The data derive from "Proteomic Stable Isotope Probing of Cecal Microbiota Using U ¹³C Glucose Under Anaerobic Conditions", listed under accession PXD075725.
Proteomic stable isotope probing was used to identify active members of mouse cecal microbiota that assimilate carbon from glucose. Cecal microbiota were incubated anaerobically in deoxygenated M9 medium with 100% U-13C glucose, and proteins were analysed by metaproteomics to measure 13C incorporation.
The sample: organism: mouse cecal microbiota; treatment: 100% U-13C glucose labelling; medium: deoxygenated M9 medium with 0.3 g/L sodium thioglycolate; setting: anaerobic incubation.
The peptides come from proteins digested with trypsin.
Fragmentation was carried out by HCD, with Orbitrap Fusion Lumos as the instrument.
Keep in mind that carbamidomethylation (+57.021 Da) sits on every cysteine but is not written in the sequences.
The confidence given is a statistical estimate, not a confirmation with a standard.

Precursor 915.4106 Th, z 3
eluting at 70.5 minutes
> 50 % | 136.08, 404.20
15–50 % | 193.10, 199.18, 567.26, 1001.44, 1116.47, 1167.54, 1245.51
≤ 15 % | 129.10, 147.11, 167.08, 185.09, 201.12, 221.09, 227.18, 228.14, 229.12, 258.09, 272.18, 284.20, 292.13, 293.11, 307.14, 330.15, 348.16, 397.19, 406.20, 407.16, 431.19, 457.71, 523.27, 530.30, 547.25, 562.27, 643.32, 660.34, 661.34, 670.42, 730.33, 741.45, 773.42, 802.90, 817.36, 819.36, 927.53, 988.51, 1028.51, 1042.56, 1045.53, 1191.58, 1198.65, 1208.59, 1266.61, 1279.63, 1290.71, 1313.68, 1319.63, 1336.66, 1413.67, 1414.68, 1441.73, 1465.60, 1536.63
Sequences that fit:
  IIGFNDLTNGYAGYEDSPSYYPCK: confident, 99%
Modified residues: only the fixed ones
Chemical formula: C124H174N28O41S
Mass error: -0.4 ppm
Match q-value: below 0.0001
Precursor neutral mass: 2743.210 Da
Order taken from the database: F4-D6, T8-N9
Ions assigned: 129.10 y1-H2O, 136.08 imm. Y, 147.11 y1, 167.08 internal SP-H2O, 185.09 internal SP, 193.10 internal GY-CO, 199.18 a2, 201.12 internal DL-CO, 221.09 internal GY, 227.18 b2, 229.12 internal DL, 258.09 internal PC, 284.20 b3, 292.13 internal GYA, 293.11 internal YE, 307.14 y2, 330.15 internal PSY-H2O, 348.16 internal PSY, 404.20 y3, 457.71 y7++, 567.26 y4, 660.34 b6, 730.33 y5, 773.42 b7, 817.36 y6, 988.51 b9, 1001.44 y8, 1028.51 b10-NH3, 1045.53 b10, 1116.47 y9, 1191.58 b11-NH3, 1208.59 b11, 1245.51 y10, 1279.63 b12, 1319.63 b13-NH3, 1336.66 b13, 1465.60 y12, 1536.63 y13
Another precursor seems to contribute: MPSVFVPVTDFETACK (2+, m/z 914.44): 562.27 b5, 661.34 b6, 1167.54 y10, 1266.61 y11, 1413.67 y12